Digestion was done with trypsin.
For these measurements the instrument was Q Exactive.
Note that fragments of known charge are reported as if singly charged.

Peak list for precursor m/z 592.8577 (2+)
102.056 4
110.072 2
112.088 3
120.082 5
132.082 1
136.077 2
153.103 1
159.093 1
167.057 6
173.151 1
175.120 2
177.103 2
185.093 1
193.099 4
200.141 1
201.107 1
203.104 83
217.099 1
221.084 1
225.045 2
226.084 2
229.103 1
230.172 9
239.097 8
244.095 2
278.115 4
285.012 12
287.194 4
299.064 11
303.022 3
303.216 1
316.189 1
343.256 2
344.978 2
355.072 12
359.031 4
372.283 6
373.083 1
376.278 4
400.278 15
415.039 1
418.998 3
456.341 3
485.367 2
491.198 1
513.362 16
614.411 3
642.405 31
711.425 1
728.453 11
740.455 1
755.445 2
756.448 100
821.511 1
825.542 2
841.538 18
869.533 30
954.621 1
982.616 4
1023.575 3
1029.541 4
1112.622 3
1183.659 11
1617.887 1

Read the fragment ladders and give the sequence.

The precursor ion at m/z 592.8577 carries charge 2+, so its neutral mass is 1183.701 Da.

Starting from a proton (1.007), the b series reads from the N-terminus:
b1 287.194: +286.187 = G with the terminal +229.16
b2 400.278: +113.084 = L/I
b3 513.362: +113.084 = L/I
b4 642.405: +129.043 = E
b5 756.448: +114.043 = N
b6 869.533: +113.085 = L/I
b7 982.616: +113.083 = L/I
(MH+ - H2O) less the final b ion: 184.08 = possibly P + S

Together the steps give (tmt)-GLLENLL<184.08>, with each open stretch written as its mass. Leu and Ile weigh the same, so both are written L.

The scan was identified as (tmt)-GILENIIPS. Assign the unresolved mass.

184.08: PS, 184.085 by calculation
Calculated mass 1183.702 Da; observed 1183.701 Da.

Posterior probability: 0.99
Peak identities:
ion	m/z
imm E	102.056
y2-H2O	185.093
y2	203.104
EN-H2O internal	226.084
tag ion	230.172
EN internal	244.095
b1	287.194
y3	316.189
a2	372.283
b2	400.278
a3	485.367
b3	513.362
a4	614.411
b4	642.405
a5	728.453
b5	756.448
a6	841.538
b6	869.533
a7	954.621
b7	982.616